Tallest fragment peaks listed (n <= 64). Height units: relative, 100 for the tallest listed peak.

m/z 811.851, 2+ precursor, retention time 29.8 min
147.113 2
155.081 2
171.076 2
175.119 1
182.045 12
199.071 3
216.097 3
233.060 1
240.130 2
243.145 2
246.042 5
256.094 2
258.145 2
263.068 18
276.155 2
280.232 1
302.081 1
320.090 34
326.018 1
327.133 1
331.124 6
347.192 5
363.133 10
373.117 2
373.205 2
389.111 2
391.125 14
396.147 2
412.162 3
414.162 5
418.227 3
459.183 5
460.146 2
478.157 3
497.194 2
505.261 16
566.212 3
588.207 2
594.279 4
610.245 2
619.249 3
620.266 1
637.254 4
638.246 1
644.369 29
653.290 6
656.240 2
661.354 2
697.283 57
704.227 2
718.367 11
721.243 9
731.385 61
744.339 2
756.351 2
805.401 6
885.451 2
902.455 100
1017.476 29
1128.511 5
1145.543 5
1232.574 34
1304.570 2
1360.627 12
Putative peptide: DM(ox)GASQDPSGGVSAAEK, confident
Mods: oxidation on M2
Elemental formula: C63H103N19O29S
Calculated mass: 1621.6890 Da
Cleavages seen: 14 of 16
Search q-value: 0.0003
Order not shown by the fragments: D1-M2, G11-V12
Fragment matches: 902.46 y10, 320.09 b3, 1232.57 y13, 1017.48 y11, 263.07 b2, 505.26 y5, 391.13 b4, 1360.63 y15, 718.37 y8, 363.13 a4, 721.24 b7, 805.40 y9, 331.12 int(SQD), 347.19 y3, 414.16 b5-CH4SO, 1128.51 y12-NH3, 1145.54 y12, 418.23 y4, 478.16 b5, 199.07 b2-CH4SO, 216.10 int(SQ), 258.15 y2-H2O, 588.21 b6-H2O, 704.23 b7-NH3, 147.11 y1, 661.35 y7, 276.16 y2, 460.15 b5-H2O, 256.09 b3-CH4SO, 373.12 b4-H2O, 302.08 b3-H2O

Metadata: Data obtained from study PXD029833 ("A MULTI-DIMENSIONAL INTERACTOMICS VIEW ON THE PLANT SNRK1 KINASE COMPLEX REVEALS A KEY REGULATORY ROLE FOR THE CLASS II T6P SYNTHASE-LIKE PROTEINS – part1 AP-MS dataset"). The sample under study is from Arabidopsis thaliana. Protein cleavage by trypsin.